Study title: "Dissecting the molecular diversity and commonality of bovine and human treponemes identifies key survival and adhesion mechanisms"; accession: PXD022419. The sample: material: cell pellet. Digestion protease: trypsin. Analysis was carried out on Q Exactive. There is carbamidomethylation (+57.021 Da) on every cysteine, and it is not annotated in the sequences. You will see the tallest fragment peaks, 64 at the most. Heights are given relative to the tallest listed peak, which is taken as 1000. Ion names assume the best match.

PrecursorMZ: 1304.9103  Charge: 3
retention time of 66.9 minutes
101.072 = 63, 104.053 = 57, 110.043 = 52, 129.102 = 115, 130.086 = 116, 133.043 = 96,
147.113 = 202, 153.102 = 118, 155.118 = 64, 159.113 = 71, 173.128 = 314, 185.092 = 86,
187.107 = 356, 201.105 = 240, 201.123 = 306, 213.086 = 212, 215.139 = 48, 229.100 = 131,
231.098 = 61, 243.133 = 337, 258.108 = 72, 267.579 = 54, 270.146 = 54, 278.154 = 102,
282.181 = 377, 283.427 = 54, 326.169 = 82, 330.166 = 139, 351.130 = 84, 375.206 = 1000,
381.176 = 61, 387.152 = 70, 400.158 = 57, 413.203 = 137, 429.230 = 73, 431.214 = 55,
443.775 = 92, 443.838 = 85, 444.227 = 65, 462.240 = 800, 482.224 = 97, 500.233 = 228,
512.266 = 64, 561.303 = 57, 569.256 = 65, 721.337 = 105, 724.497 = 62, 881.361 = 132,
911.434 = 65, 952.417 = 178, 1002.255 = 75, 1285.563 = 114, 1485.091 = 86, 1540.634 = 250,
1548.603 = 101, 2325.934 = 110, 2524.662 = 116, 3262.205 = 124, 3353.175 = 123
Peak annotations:
mz,ion
147.113,y_1
278.154,y_2
375.206,y_3
462.240,y_4
561.303,y_5
721.337,y_6
881.361,y_7
952.417,y_8
1285.563,y_11
187.107,b_2
429.230,b_4
129.102,y_1-H2O
130.086,y_1-NH3
444.227,y_4-H2O
282.181,b_3-H2O
512.266,b_5-H2O
159.113,a_2
173.128,int SI-CO
185.092,int SP
201.105,int PM-CO
201.123,int SI
213.086,int PD
215.139,int IE-CO
229.100,int PM
231.098,int ET
243.133,int IE
330.166,int SIE
431.214,int SIET
101.072,imm(Q)
104.053,imm(M)
133.043,imm(C(cam))
Possible identities:
1. VSIETSSIQYENDDLMRPDFGDDYGIACCVSPMK (90%)
PTMs: only the fixed ones; Matched intensity: 70%; Bond coverage: 11 of 33; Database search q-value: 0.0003; Neutral mass: 3911.709 Da; Order taken from the database: V1-S2, I3-E4, T5-D23, Y24-I26